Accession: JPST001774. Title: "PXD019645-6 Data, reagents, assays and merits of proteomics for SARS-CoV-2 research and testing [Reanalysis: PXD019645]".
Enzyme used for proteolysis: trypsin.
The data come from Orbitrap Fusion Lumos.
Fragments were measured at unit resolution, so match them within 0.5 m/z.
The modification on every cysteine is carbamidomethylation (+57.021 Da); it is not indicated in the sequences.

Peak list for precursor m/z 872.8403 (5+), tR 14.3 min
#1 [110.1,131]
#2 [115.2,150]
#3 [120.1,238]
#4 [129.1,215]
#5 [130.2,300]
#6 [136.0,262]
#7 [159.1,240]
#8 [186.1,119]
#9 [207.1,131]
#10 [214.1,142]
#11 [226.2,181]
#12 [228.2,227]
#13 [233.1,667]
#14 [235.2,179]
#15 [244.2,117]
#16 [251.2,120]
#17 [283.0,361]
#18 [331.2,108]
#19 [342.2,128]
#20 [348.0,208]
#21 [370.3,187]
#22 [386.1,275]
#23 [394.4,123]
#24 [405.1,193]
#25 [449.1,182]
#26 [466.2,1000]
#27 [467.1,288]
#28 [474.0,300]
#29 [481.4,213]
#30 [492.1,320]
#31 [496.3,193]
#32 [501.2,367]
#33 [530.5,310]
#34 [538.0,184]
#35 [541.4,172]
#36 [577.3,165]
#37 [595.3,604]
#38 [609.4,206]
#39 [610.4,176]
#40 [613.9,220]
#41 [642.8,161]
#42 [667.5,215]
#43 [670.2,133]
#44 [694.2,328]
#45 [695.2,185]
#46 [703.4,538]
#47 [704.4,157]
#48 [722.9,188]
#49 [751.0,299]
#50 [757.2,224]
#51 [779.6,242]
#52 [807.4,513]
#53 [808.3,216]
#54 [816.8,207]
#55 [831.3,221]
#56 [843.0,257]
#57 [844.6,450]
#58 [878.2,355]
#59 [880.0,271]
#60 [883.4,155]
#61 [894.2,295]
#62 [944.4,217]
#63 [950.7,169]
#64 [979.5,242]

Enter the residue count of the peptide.
A total of 39 residues.

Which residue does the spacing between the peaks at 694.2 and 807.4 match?
Subtraction gives 113.2, which matches the residue mass of leucine or isoleucine (L/I) (113.1).

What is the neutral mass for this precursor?
4359.165 Da, the result of (m/z minus 1.00728) times 5.

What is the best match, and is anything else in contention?
RALQAYKLDPQCWGVNVQPYSGSPANFAVYTALVEPHGR (high, 99%)

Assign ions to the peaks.
110.1 (imm H) | 120.1 (imm F) | 129.1 (a1) | 136.0 (imm Y) | 159.1 (imm W) | 214.1 (y2-H2O) | 228.2 (b2) | 235.2 (b4^2) | 466.2 (y4) | 467.1 (y4 13C) | 530.5 (b9^2) | 595.3 (y5) | 694.2 (y6) | 695.2 (y6 13C) | 703.4 (b6) | 704.4 (b6 13C) | 722.9 (b12^2) | 807.4 (y7) | 808.3 (y7 13C) | 844.6 (b14^2) | 944.4 (b8) | 979.5 (y9)

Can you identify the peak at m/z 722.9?
The m/z 722.9 peak is b12^2, meaning the first 12 residues (RALQAYKLDPQC), charge 2+.